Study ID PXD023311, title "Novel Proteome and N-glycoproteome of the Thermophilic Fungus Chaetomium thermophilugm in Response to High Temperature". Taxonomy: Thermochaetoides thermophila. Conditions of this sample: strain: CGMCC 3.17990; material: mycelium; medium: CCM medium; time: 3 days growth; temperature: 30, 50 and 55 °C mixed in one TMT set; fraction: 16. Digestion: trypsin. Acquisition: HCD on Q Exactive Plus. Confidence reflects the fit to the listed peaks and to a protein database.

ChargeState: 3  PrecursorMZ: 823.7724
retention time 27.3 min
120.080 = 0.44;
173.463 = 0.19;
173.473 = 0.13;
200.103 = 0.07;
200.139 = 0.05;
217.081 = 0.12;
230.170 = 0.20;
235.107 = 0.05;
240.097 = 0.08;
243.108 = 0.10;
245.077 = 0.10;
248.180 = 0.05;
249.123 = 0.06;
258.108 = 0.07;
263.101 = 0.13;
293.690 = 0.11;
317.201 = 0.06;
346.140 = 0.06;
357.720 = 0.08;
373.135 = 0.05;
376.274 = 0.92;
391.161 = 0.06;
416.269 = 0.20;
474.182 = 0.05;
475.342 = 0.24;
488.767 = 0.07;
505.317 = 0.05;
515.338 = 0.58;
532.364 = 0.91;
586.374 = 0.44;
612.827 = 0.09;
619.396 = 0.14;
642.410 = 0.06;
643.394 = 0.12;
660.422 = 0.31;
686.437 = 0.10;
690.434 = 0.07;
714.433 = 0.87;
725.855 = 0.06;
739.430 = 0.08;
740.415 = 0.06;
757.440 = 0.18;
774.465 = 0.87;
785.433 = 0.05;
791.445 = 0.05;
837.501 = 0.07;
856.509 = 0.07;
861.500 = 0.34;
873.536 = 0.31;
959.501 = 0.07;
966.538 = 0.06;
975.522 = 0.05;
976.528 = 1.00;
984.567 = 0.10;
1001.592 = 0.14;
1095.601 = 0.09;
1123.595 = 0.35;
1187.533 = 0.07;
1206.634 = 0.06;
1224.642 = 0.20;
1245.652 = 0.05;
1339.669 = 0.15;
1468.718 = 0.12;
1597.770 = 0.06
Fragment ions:
| m/z | ion |
|---|---|
| 120.080 | immonium F |
| 200.103 | AQ internal |
| 217.081 | TD internal |
| 230.170 | whole tag |
| 235.107 | FD-CO internal |
| 240.097 | EQ-H2O internal |
| 243.108 | NQ internal |
| 245.077 | DE internal |
| 249.123 | FT internal |
| 258.108 | EQ internal |
| 263.101 | FD internal |
| 317.201 | b1 |
| 373.135 | DEQ internal |
| 376.274 | y1 |
| 391.161 | QFD internal |
| 416.269 | b2 |
| 474.182 | TDEQ internal |
| 475.342 | y2 |
| 515.338 | b3 |
| 532.364 | y3 |
| 586.374 | b4 |
| 642.410 | y4-H2O |
| 643.394 | y4-NH3 |
| 660.422 | y4 |
| 686.437 | a5 |
| 714.433 | b5 |
| 757.440 | y5-NH3 |
| 774.465 | y5 |
| 856.509 | y6-NH3 |
| 861.500 | b6 |
| 873.536 | y6 |
| 959.501 | b7-NH3 |
| 976.528 | b7 |
| 984.567 | y7-NH3 |
| 1001.592 | y7 |
| 1095.601 | a8 |
| 1123.595 | b8 |
| 1206.634 | b9-H2O |
| 1224.642 | b9 |
| 1245.652 | y9 |
| 1339.669 | b10 |
| 1468.718 | b11 |
Peptide: [TMT6plex]-SVVAQFDFTDEQVNQGVK[TMT6plex] (99%)
Modified residues: a TMT 6/10/11-plex tag on the N-terminus and a TMT 6/10/11-plex tag on K18; Molecular formula: C104[13C]8H175N25[15N]2O35; Calculated monoisotopic mass: 2468.2953 Da; Intensity explained: 86%; Bonds covered: 17 of 17; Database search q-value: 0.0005; From protein: Phosphotransferase (CTHT_0014980, G0S1V6); Protein's organism: Chaetomium thermophilum; Residues whose order the peaks leave open: none